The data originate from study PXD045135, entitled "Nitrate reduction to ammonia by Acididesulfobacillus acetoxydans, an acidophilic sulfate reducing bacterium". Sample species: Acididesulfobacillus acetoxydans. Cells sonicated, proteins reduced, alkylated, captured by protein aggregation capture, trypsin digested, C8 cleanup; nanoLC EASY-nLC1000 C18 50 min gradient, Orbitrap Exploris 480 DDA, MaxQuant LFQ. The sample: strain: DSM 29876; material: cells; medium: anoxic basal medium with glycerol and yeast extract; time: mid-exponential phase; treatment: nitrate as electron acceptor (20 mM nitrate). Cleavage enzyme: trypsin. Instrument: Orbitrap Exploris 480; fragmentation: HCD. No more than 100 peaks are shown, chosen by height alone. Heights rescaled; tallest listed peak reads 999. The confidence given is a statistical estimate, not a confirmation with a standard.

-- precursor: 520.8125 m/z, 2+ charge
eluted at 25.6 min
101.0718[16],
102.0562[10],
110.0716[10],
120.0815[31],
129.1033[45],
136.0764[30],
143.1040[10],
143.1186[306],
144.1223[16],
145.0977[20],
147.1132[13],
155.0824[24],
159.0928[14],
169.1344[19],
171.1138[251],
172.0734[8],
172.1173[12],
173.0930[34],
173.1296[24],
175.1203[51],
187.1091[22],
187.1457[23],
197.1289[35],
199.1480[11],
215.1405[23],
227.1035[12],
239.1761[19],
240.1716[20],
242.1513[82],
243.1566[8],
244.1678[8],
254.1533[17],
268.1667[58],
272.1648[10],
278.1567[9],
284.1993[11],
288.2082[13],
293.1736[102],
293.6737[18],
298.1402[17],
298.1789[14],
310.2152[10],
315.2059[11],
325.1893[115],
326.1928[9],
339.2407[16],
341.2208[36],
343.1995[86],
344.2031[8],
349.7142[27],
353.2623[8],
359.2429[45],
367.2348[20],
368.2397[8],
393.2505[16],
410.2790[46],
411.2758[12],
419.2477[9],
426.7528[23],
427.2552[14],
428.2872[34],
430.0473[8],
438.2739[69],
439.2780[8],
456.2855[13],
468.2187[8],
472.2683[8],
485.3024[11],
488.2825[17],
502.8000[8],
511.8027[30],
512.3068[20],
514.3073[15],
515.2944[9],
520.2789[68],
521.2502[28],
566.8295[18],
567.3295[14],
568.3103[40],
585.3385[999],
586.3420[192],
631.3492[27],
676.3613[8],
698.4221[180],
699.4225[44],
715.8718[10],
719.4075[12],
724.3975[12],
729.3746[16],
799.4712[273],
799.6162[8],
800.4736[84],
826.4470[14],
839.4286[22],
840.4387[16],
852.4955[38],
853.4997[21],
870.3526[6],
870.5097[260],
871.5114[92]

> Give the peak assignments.
* 585.3385 = y(5)
* 143.1186 = a(2)
* 799.4712 = y(7)
* 870.5097 = y(8)
* 171.1138 = b(2)
* 586.3420 = y(5)+i
* 698.4221 = y(6)
* 325.1893 = b(4)-H2O
* 293.1736 = y(5)(2+)
* 871.5114 = y(8)+i
* 343.1995 = b(4)
* 800.4736 = y(7)+i
* 242.1513 = b(3)
* 438.2739 = b(5)-H2O
* 175.1203 = y(1)
* 359.2429 = y(3)
* 699.4225 = y(6)+i
* 568.3103 = y(5)-NH3
* 852.4955 = y(8)-H2O
* 197.1289 = internal TL-H2O
* 173.0930 = internal AT
* 428.2872 = a(5)
* 511.8027 = prec-H2O(2+)
* 349.7142 = y(6)(2+)
* 155.0824 = internal AT-H2O
* 426.7528 = y(8)-H2O(2+)
* 215.1405 = internal TL
* 187.1457 = internal TL-CO
* 853.4997 = y(8)-H2O+i
* 145.0977 = internal AT-CO
* 512.3068 = prec-H2O(2+)+i
* 293.6737 = y(5)(2+)+i
* 298.1402 = internal PEA
* 488.2825 = y(4)
* 144.1223 = a(2)+i
* 427.2552 = y(8)-H2O(2+)+i
* 456.2855 = b(5)
* 288.2082 = y(2)
* 227.1035 = internal PE
* 172.1173 = b(2)+i
* 315.2059 = a(4)
* 102.0562 = Imm-E
* 326.1928 = b(4)-H2O+i
* 344.2031 = b(4)+i
* 439.2780 = b(5)-H2O+i
* 243.1566 = b(3)+i

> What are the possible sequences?
GLATLPEALR
Posterior probability: 99%

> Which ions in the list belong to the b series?
b2, b3, b4 and b5.